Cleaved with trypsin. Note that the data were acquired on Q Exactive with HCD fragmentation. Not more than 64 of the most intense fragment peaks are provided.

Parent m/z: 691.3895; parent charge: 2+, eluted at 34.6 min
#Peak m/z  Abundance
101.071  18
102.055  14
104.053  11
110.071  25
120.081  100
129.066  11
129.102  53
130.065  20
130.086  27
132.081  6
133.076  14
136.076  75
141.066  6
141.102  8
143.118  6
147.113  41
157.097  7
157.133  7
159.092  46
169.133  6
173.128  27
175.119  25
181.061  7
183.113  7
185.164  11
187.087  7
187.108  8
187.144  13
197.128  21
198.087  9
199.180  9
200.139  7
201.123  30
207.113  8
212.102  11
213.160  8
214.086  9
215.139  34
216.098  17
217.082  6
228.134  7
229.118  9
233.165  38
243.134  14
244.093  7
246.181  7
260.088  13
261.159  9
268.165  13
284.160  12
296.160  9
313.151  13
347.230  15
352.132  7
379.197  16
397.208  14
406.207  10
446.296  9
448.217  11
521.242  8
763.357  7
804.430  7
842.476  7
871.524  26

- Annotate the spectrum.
  y1: 147.113
y3: 347.230
y4: 446.296
y8: 871.524
b3: 296.160
b4: 397.208
y1-H2O: 129.102
y1-NH3: 130.086
b4-H2O: 379.197
a3: 268.165
imm. Q: 101.071

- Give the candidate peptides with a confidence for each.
  [Gln->pyro-Glu]-QAITNPNTIVSIK, very strong

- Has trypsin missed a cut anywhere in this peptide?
  Zero missed sites.

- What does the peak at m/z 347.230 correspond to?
  mz=347.230; ion=y3; description=the last 3 residues (SIK), charge 1+

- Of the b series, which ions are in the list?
  b3 and b4.

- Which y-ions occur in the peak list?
  y1, y3, y4 and y8.